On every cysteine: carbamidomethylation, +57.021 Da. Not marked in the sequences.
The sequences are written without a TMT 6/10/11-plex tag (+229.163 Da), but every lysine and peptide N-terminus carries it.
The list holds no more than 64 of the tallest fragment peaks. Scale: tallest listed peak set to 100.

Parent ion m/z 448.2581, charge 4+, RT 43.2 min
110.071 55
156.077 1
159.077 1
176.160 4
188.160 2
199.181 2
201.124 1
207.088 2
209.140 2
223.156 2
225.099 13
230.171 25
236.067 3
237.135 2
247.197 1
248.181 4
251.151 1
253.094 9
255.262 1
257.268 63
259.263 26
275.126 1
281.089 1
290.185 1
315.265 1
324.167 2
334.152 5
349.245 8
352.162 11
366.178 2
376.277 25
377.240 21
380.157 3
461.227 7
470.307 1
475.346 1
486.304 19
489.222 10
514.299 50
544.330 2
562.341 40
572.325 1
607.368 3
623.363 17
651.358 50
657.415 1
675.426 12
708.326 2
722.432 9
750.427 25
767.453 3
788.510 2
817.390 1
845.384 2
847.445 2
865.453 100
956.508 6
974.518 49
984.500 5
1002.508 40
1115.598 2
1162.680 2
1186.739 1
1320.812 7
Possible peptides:
#1 FHHVDHLLDAK, 99%
Modifications: only the fixed ones
Explained intensity: 79%
Cleavages seen: 9 of 10
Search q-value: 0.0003
From protein: Spore photoproduct lyase (splB, P37956)
Protein positions: 176-186
Neutral mass: 1789.003 Da
Matched peaks:
376.277 → y1+
562.341 → y3+
675.426 → y4+
788.510 → y5+
377.240 → b1+
514.299 → b2+
651.358 → b3+
750.427 → b4+
865.453 → b5+
1002.508 → b6+
1115.598 → b7+
544.330 → y3-H2O+
657.415 → y4-H2O+
847.445 → b5-H2O+
984.500 → b6-H2O+
349.245 → a1+
486.304 → a2+
623.363 → a3+
722.432 → a4+
974.518 → a6+
209.140 → int HV-CO
223.156 → int HL-CO
225.099 → int DH-CO
237.135 → int HV
251.151 → int HL
253.094 → int DH
275.126 → int HH
352.162 → int HVD
366.178 → int DHL
489.222 → int HHVD
110.071 → imm(H)
230.171 → tag ion

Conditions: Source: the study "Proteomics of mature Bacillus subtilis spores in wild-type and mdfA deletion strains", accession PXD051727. The sample derives from Bacillus subtilis PY79. Recorded for this sample: strain: PY79; material: mature spores; extract: high pH reversed-phase peptide fraction; fraction: 5. Digestion was done with trypsin. The mass spectrometer used for acquisition was Orbitrap Fusion.